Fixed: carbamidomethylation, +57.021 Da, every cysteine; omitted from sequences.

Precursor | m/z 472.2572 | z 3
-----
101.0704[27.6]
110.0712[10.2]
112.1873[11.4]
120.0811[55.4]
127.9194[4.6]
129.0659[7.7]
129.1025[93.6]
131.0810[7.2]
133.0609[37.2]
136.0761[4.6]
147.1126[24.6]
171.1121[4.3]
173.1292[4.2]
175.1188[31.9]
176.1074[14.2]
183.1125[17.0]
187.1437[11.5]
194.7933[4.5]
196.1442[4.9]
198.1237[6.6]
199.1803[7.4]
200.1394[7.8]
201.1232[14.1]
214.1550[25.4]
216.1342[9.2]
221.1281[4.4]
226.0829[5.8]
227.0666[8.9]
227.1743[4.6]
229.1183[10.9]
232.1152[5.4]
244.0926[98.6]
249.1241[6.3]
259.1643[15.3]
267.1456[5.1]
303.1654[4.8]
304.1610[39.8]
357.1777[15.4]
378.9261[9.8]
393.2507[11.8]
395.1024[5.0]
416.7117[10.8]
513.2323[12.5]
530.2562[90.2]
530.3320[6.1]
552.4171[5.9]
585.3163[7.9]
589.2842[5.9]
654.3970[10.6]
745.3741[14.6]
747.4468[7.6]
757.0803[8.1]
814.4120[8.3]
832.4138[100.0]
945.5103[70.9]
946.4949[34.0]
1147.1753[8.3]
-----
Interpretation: IDQILSSKPEER
Assignment confidence: 0.99
Modifications: none
Chemical formula: C60H103N17O22
Theoretical neutral mass: 1413.7464 Da
Error: +2.4 ppm
Share of listed intensity explained: 34%
Bonds covered: 6 of 11
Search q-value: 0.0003
Protein match: Chromosome partition protein Smc (smc, S5ZNC9)
Position in protein: 146-157
Peak assignments:
  101.0704 imm(Q)
  175.1188 y1+
  201.1232 a2+
  229.1183 b2+
  303.1654 int. SSK
  304.1610 y2+
  357.1777 b3+
  416.7117 y7++
  513.2323 y4-NH3+
  530.2562 y4+
  585.3163 y10-NH3++
  814.4120 y7-H2O+
  832.4138 y7+

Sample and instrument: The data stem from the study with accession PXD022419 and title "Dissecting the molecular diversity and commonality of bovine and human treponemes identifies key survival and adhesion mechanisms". The digesting enzyme was trypsin. Spectrometer: Q Exactive.